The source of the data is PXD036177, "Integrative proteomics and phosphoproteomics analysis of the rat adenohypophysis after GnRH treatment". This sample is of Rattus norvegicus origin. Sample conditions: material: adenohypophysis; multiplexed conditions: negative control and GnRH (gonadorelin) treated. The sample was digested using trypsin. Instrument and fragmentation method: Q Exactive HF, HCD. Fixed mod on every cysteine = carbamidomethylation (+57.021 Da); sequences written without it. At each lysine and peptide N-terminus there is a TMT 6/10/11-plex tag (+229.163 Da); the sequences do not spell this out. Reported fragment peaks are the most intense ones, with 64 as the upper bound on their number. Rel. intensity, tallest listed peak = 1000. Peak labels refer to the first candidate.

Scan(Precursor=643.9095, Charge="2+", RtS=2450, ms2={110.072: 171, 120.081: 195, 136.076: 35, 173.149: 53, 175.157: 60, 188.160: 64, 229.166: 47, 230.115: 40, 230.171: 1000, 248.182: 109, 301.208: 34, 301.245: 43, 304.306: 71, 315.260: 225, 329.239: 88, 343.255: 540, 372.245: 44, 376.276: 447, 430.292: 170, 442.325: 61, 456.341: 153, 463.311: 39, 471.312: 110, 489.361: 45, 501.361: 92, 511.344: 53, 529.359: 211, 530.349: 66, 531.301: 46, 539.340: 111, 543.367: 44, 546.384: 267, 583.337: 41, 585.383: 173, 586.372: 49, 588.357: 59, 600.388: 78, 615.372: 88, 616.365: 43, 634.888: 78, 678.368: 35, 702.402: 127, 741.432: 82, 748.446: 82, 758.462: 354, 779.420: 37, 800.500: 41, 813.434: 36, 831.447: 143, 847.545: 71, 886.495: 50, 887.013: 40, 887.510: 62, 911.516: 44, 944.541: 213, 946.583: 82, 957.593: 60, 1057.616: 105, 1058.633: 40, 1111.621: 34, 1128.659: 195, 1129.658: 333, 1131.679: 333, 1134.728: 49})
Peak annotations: y1 = 376.276 | y2 = 489.361 | y3 = 546.384 | y5 = 758.462 | b1 = 343.255 | b2 = 430.292 | b3 = 529.359 | b5 = 741.432 | b3-H2O = 511.344 | a1 = 315.260 | a3 = 501.361 | tag ion = 230.171
First choice: LSVPDGLK
Probability correct: 99%
PTMs: only the fixed ones; Elemental formula: C53[13C]8H105N11[15N]2O16; Error: +2.6 ppm; Intensity explained: 44%; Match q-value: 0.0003; Neutral mass: 1285.804 Da